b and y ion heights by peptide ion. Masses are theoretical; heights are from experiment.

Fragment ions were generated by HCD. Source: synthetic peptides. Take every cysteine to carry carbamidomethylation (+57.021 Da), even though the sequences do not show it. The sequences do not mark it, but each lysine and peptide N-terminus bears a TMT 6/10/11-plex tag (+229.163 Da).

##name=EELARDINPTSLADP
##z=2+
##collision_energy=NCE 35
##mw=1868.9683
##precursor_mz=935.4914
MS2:
(116.07 11) [y1]
(231.10 8) [y2]
(359.21 5) [b1]
(488.26 9) [b2]
(585.82 12) [b8^2]
(601.34 4) [b3]
(634.35 5) [b9^2]
(672.38 3) [b4]
(684.87 12) [b10^2]
(728.39 30) [b11^2]
(784.93 21) [b12^2]
(820.45 23) [b13^2]
(877.96 100) [b14^2]
(927.48 3) [y9]
(943.50 7) [b6]
(1056.59 2) [b7]
(1170.63 10) [b8]
END

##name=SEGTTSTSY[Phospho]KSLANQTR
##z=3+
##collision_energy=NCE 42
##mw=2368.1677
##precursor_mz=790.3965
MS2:
(175.12 100) [y1]
(276.17 29) [y2]
(317.20 51) [b1]
(404.23 25) [y3]
(446.24 61) [b2]
(503.27 24) [b3]
(518.27 24) [y4]
(573.84 7) [y8^2]
(589.31 34) [y5]
(604.31 37) [b4]
(695.36 5) [y9^2]
(702.39 19) [y6]
(705.36 24) [b5]
(789.42 31) [y7]
(790.88 4) [b10^2]
(792.39 17) [b6]
(834.40 3) [b11^2]
(893.44 8) [b7]
(926.46 5) [b13^2]
(962.47 9) [y15^2]
(980.47 7) [b8]
(1098.04 8) [b16^2]
END

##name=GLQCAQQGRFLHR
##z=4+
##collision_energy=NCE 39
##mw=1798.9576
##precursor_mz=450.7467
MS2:
(175.12 82) [y1]
(287.19 100) [b1]
(312.18 17) [y2]
(364.72 1) [y5^2]
(393.23 7) [y6^2]
(400.28 99) [b2]
(425.26 11) [y3]
(457.26 11) [y7^2]
(521.29 13) [y8^2]
(528.33 59) [b3]
(556.81 14) [y9^2]
(572.33 14) [y4]
(636.82 8) [y10^2]
(688.36 7) [b4]
(759.40 2) [b5]
END

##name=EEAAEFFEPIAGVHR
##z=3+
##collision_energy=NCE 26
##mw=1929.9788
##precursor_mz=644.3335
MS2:
(175.12 5) [y1]
(270.16 2) [y5^2]
(312.18 4) [y2]
(375.22 77) [y7^2]
(411.25 2) [y3]
(439.75 4) [y8^2]
(468.27 19) [y4]
(488.26 1) [b2]
(513.28 4) [y9^2]
(539.30 28) [y5]
(559.29 5) [b3]
(586.81 2) [y10^2]
(630.33 11) [b4]
(652.39 9) [y6]
(749.44 100) [y7]
(759.37 59) [b5]
(878.48 15) [y8]
(906.44 50) [b6]
(1025.55 6) [y9]
(1053.51 10) [b7]
(1182.55 17) [b8]
END

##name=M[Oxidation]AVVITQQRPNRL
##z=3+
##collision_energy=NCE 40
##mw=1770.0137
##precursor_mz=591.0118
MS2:
(288.20 6) [y2]
(328.20 5) [y5^2]
(377.21 11) [b1]
(392.23 4) [y6^2]
(402.25 4) [y3]
(448.24 25) [b2]
(456.26 13) [y7^2]
(499.30 86) [y4]
(506.79 9) [y8^2]
(547.31 46) [b3]
(563.33 8) [y9^2]
(612.86 14) [y10^2]
(646.38 48) [b4]
(662.40 24) [y11^2]
(697.91 100) [y12^2]
(759.46 9) [b5]
(1012.56 7) [y8]
(1125.65 5) [y9]
END

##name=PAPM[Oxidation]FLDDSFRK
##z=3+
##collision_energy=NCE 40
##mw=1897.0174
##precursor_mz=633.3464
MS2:
(266.69 3) [y2^2]
(327.22 5) [b1]
(340.23 6) [y3^2]
(376.28 76) [y1]
(383.74 100) [y4^2]
(398.26 92) [b2]
(441.26 85) [y5^2]
(495.31 3) [b3]
(498.77 3) [y6^2]
(532.38 2) [y2]
(555.31 4) [y7^2]
(628.85 12) [y8^2]
(642.35 10) [b4]
(679.45 3) [y3]
(750.89 2) [y10^2]
(766.48 20) [y4]
(789.42 8) [b5]
(881.50 16) [y5]
(996.53 9) [y6]
(1109.62 12) [y7]
(1132.55 1) [b8]
(1256.68 8) [y8]
END

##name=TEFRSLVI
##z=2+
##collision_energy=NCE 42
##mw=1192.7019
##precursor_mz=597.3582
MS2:
(132.10 14) [y1]
(231.17 25) [y2]
(331.22 29) [b1]
(382.22 62) [b4^2]
(425.73 35) [b5^2]
(460.26 100) [b2]
(482.28 31) [b6^2]
(531.81 21) [b7^2]
(587.39 8) [y5]
(607.33 37) [b3]
(734.46 51) [y6]
(763.43 4) [b4]
(863.50 13) [y7]
(963.55 7) [b6]
END

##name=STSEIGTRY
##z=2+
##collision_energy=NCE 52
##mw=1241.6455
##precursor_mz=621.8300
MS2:
(182.08 6) [y1]
(317.20 32) [b1]
(338.18 9) [y2]
(418.25 34) [b2]
(439.23 3) [y3]
(496.25 6) [y4]
(505.28 58) [b3]
(531.29 2) [b8^2]
(609.34 12) [y5]
(634.32 100) [b4]
(747.41 8) [b5]
(804.43 6) [b6]
(825.41 3) [y7]
(926.46 3) [y8]
END

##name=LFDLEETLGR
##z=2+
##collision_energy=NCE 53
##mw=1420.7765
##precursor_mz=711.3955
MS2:
(175.12 85) [y1]
(232.14 26) [y2]
(343.25 56) [b1]
(345.22 14) [y3]
(446.27 17) [y4]
(490.32 16) [b2]
(575.31 8) [y5]
(605.35 100) [b3]
(704.36 2) [y6]
(718.43 18) [b4]
(817.44 9) [y7]
(847.48 14) [b5]
(932.47 1) [y8]
(976.52 3) [b6]
END

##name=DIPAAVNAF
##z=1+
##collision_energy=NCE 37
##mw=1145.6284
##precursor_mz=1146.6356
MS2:
(345.20 100) [b1]
(458.28 48) [b2]
(555.33 15) [b3]
(626.37 35) [b4]
(689.36 1) [y7]
(697.41 31) [b5]
(796.48 7) [b6]
(910.52 5) [b7]
END

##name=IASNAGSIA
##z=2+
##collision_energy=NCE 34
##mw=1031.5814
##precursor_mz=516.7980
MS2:
(203.14 26) [y2]
(343.25 17) [b1]
(414.29 20) [b2]
(501.32 12) [b3]
(615.37 82) [b4]
(686.40 26) [b5]
(743.42 47) [b6]
(830.46 100) [b7]
END

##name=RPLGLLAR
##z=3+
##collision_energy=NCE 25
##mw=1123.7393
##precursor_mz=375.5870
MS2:
(175.12 89) [y1]
(180.12 10) [y3^2]
(193.64 50) [b1^2]
(236.67 9) [y4^2]
(242.17 2) [b2^2]
(246.16 35) [y2]
(265.18 2) [y5^2]
(298.71 6) [b3^2]
(321.72 1) [y6^2]
(327.22 16) [b4^2]
(359.24 85) [y3]
(370.24 33) [y7^2]
(383.76 39) [b5^2]
(386.27 10) [b1]
(440.30 100) [b6^2]
(472.32 28) [y4]
(475.82 100) [b7^2]
(529.35 98) [y5]
(642.43 10) [y6]
(653.43 1) [b4]
(739.48 28) [y7]
(766.51 7) [b5]
(879.60 5) [b6]
END

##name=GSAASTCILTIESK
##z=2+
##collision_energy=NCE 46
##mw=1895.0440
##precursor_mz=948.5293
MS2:
(287.19 43) [b1]
(374.22 96) [b2]
(376.28 90) [y1]
(445.26 100) [b3]
(463.31 47) [y2]
(516.30 98) [b4]
(592.35 22) [y3]
(603.33 65) [b5]
(704.38 44) [b6]
(705.43 8) [y4]
(806.48 11) [y5]
(864.41 65) [b7]
(919.57 3) [y6]
(977.49 19) [b8]
(1090.58 6) [b9]
END